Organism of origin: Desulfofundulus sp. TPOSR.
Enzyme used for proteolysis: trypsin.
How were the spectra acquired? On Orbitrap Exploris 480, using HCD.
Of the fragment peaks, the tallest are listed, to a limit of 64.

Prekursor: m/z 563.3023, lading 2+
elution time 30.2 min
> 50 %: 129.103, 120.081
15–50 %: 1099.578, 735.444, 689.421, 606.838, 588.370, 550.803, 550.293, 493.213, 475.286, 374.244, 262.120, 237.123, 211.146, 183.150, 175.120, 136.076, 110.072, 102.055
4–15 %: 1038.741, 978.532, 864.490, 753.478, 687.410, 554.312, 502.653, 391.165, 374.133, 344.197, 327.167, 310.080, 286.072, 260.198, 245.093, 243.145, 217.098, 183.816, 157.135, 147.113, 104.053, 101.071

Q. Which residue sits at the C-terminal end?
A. Leucine or isoleucine (L/I).

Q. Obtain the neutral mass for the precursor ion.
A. 1124.590 Da = 2 × (m/z − 1.00728).

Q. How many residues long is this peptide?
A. It contains 9 residues.

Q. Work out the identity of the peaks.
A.
m/z 260.198: y2
m/z 374.244: y3
m/z 475.286: y4
m/z 588.370: y5
m/z 735.444: y6
m/z 864.490: y7
m/z 978.532: y8
m/z 262.120: b2
m/z 391.165: b3
m/z 245.093: b2-NH3
m/z 374.133: b3-NH3
m/z 344.197: int. TNK
m/z 102.055: immonium E
m/z 120.081: immonium F

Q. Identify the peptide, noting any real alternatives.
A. FNEFITNKL (0.99)

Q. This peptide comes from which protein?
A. 6,7-dimethyl-8-ribityllumazine synthase (ribH, A0A6N7IVU4, Desulfofundulus thermobenzoicus), residues 23 to 31 (other genes whose proteins hold it: 1).